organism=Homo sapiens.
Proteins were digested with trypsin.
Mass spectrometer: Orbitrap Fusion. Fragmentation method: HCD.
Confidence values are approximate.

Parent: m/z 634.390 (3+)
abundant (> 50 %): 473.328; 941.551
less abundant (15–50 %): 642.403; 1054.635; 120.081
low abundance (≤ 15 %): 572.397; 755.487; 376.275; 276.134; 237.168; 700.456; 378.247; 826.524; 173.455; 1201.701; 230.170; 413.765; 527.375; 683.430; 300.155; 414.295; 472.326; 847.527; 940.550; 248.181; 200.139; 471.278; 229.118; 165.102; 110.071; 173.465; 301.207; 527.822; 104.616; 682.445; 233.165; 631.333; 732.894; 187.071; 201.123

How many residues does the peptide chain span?
The peptide is 13 residues long.

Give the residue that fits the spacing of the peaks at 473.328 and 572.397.
The residue mass of valine (V) is 99.068, which matches the gap of 99.069.

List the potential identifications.
- (tmt)-ALLDIADLFQVPK(tmt) | confident, 99%

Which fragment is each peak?
376.275 -> y(1), 473.328 -> y(2), 237.168 -> y(2)++, 572.397 -> y(3), 700.456 -> y(4), 847.527 -> y(5), 301.207 -> b(1), 414.295 -> b(2), 527.375 -> b(3), 642.403 -> b(4), 755.487 -> b(5), 826.524 -> b(6), 941.551 -> b(7), 1054.635 -> b(8), 1201.701 -> b(9), 682.445 -> y(4)-H2O, 683.430 -> y(4)-NH3, 187.071 -> AD internal, 201.123 -> LD-CO internal, 229.118 -> LD internal, 276.134 -> FQ internal, 300.155 -> DIA internal, 120.081 -> F immonium, 230.170 -> whole tag